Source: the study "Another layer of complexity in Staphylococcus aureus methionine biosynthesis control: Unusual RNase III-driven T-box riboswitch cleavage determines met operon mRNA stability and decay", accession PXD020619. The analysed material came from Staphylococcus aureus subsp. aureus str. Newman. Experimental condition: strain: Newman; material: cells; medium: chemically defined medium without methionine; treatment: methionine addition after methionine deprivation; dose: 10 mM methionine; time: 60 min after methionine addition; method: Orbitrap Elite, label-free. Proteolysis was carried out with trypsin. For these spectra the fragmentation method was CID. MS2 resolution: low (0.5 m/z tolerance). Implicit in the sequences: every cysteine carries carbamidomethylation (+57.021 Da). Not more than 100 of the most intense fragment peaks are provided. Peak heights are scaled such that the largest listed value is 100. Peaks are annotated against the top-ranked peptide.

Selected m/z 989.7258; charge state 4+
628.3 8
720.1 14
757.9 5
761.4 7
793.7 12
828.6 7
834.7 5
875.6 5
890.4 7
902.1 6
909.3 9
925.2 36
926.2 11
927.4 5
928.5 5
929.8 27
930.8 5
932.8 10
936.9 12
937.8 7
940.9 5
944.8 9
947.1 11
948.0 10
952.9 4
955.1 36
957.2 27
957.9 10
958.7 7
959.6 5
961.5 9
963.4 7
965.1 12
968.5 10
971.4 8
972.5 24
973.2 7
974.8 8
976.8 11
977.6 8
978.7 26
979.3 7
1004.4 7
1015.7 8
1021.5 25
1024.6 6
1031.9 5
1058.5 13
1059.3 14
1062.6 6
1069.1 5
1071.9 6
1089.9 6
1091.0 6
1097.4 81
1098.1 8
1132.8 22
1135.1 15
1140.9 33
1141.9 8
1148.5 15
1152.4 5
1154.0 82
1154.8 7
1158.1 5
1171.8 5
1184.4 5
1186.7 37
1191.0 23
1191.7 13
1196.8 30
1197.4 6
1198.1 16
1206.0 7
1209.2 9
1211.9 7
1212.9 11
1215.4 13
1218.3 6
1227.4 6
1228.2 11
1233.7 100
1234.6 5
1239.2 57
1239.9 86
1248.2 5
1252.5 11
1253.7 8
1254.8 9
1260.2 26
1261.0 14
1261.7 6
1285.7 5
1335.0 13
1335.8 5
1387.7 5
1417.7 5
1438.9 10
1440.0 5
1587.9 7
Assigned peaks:
947.1: y15++
1140.9: y19++
1335.0: y22++
1154.0: y29+++
1239.2: y31+++
1024.6: b9+
1417.7: b12-H2O+
1097.4: b19++ or y18++
ID: IQQQGLDLQTYFQISGQDETQLREQM(ox)KDDAEQR
Estimated probability: 90%
Molecular formula: C165H263N49O62S | Matched intensity: 20% | Bonds covered: 6 of 32 | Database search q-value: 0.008 | Protein: Trigger factor (tig, A6QHK9) | Protein's organism: Staphylococcus aureus | Observed mass: 3954.874 Da